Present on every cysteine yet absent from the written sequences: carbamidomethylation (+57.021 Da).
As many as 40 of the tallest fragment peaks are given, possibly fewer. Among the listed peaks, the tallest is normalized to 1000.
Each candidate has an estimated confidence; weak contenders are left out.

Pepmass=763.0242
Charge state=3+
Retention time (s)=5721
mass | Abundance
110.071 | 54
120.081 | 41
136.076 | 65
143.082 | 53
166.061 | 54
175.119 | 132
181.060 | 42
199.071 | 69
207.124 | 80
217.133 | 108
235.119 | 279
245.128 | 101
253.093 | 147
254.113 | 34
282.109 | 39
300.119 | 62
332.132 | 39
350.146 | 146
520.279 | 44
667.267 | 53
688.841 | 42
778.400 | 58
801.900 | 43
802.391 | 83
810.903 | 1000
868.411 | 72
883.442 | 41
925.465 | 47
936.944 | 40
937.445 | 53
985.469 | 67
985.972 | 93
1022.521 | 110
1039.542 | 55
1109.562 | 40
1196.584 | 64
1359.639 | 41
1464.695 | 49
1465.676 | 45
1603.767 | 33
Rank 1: (+42.01)-SSTPHDPFYSSPFGPFYRR, 90%
PTMs: acetylation on the N-terminus; Mass error: +0.6 ppm; Share of listed intensity explained: 89%; Bonds covered: 7 of 18; Neutral mass: 2286.051 Da; Residues whose order the peaks leave open: S1-T3, P7-F8, Y9-S11, P12-R18
Explained peaks:
110.071	immonium H
120.081	immonium F
136.076	immonium Y
175.119	y1
199.071	b2-H2O
207.124	internal PH-CO
217.133	internal PF-CO
235.119	internal PH
245.128	internal PF
253.093	internal HD
300.119	b3-H2O
350.146	internal PHD
520.279	y8^2
667.267	b6
688.841	y11^2
778.400	y6-NH3
801.900	y13-H2O^2
802.391	y13-NH3^2
810.903	y13^2
868.411	y14^2
925.465	y7-NH3
936.944	y15^2
937.445	y15^2 13C
985.469	y16^2
985.972	y16^2 13C
1022.521	y8-NH3
1039.542	y8
1109.562	y9-NH3
1196.584	y10-NH3
1359.639	y11-NH3
1603.767	y13-NH3

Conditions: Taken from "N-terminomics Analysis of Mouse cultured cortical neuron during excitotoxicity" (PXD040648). The biological material was derived from Mus musculus. The sample: strain: C57BL/6; material: primary cortical neurons (embryonic, 7 days in vitro); medium: neurobasal medium with B27; extract: N-terminal peptide enrichment (TAILS); fraction: fraction 2. Proteins were subjected to digestion with trypsin. MS2 spectra: HCD, acquired on LTQ Orbitrap.